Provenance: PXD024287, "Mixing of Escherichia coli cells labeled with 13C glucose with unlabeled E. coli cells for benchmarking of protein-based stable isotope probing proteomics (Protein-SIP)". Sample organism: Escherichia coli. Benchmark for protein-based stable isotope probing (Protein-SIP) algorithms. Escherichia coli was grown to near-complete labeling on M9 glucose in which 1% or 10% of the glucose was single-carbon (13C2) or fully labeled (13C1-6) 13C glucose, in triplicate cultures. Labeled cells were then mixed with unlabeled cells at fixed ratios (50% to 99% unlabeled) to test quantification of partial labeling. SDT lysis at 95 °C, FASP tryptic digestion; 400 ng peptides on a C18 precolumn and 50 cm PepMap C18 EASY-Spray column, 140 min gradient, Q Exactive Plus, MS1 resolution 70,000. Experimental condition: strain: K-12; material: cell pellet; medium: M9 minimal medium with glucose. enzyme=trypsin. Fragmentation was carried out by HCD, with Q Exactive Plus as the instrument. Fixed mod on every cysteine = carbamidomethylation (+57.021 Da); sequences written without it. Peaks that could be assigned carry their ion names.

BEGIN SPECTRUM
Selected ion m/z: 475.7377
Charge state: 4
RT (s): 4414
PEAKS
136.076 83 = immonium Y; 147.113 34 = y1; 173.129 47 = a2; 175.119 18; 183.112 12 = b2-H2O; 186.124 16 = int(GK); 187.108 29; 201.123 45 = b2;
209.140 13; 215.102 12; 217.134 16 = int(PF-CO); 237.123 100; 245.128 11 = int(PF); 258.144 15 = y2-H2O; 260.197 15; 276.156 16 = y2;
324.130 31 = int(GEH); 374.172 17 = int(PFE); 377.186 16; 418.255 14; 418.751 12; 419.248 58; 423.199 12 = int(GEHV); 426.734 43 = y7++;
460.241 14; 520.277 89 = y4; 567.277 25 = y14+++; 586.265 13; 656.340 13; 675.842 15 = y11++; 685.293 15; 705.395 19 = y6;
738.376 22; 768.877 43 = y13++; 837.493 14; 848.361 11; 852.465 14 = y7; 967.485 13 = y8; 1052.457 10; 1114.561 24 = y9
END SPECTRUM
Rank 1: VTYGEHVFDFGKPFEK
ID confidence: secure
Calculated monoisotopic mass: 1898.9203 Da
Mass error: +0.7 ppm
Backbone bonds with an ion: 10 of 15
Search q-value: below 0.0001
Precursor neutral mass: 1898.922 Da
Order not shown by the fragments: V1-T2, G4-E5, H6-V7, G11-K12, P13-F14